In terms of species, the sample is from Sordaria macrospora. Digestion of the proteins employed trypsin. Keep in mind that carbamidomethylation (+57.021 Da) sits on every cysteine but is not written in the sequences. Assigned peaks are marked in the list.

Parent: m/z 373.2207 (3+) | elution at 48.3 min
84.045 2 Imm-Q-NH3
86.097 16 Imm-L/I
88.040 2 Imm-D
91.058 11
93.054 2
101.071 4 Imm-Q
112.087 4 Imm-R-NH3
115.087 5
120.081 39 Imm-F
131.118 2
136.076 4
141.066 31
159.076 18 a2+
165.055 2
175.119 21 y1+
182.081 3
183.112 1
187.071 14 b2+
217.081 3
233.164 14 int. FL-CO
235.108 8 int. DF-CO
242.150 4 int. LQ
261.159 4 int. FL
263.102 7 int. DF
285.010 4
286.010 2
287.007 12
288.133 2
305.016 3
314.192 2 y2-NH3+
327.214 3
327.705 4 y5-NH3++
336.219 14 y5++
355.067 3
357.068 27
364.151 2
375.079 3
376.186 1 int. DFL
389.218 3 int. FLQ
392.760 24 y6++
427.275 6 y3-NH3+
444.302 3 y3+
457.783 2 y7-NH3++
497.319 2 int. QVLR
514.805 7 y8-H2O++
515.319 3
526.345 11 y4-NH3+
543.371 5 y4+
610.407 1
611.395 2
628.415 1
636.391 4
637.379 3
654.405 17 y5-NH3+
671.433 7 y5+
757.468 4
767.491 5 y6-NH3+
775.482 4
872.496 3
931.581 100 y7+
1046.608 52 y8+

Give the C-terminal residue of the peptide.
Residue: arginine (R).

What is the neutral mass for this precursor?
In daltons, 1116.640, from (m/z − 1.00728) × 3.

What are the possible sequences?
1. ADFLQVLRR | very strong

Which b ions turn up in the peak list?
b2.